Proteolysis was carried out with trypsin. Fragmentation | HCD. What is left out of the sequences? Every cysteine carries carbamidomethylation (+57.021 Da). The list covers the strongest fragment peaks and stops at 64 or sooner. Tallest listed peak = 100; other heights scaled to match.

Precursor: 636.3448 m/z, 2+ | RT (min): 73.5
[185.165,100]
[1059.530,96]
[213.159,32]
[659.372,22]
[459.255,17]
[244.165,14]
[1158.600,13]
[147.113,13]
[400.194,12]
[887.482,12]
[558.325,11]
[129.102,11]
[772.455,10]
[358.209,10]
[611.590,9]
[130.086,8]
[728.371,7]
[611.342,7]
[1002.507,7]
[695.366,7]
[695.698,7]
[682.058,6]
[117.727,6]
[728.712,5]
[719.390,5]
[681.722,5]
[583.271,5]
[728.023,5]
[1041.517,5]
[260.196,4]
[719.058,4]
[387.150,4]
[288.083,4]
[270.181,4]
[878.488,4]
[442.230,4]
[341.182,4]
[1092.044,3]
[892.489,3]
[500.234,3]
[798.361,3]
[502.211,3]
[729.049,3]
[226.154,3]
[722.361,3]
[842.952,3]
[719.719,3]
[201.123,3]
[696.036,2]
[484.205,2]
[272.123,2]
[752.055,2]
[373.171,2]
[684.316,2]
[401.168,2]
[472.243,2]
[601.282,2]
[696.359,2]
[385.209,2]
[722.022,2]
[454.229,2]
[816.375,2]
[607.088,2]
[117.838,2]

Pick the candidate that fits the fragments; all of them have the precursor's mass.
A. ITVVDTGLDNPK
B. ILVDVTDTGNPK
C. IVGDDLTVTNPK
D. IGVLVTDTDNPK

IVGDDLTVTNPK, candidate C.

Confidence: 99%
Peak identities: {"y1-H2O": 129.102, "y1-NH3": 130.086, "y1": 147.113, "a2": 185.165, "internal-TV": 201.123, "b2": 213.159, "y2-H2O": 226.154, "y2": 244.165, "b3": 270.181, "internal-VGD": 272.123, "internal-GDD": 288.083, "y3-NH3": 341.182, "y3": 358.209, "b4": 385.209, "internal-VGDD": 387.150, "internal-GDDL": 401.168, "y4-NH3": 442.230, "y4": 459.255, "a5": 472.243, "b5": 500.234, "y5": 558.325, "y6": 659.372, "b7-H2O": 696.359, "y7": 772.455, "y8": 887.482, "y9": 1002.507, "y10-H2O": 1041.517, "y10": 1059.530, "y11": 1158.600}